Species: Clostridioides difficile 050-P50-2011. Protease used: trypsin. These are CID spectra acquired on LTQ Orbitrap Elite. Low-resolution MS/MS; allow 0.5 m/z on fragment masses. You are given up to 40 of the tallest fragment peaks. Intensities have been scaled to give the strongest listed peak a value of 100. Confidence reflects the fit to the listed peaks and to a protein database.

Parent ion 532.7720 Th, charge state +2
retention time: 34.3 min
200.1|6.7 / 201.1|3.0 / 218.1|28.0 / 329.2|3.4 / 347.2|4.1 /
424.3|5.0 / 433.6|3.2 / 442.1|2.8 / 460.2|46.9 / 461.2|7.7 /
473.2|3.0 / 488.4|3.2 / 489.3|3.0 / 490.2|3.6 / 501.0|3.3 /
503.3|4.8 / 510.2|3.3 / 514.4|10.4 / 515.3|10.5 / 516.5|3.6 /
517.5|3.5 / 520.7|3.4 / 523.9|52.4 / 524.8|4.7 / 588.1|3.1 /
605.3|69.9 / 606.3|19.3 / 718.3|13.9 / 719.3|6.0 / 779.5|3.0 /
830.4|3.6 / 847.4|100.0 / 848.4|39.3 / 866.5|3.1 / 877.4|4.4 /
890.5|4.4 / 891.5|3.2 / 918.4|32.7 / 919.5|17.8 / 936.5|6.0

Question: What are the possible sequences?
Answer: REGFDLEAK
Probability correct: 0.99

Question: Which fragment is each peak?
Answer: 200.1 -> y2-18, 218.1 -> y2, 329.2 -> y3-18, 347.2 -> y3, 460.2 -> y4, 461.2 -> y4 iso1, 473.2 -> b4-17, 490.2 -> b4, 523.9 -> p-18^2, 605.3 -> b5, 606.3 -> b5 iso1, 718.3 -> b6, 719.3 -> b6 iso1, 779.5 -> y7, 830.4 -> b7-17, 847.4 -> b7, 848.4 -> b7 iso1, 918.4 -> b8, 919.5 -> b8 iso1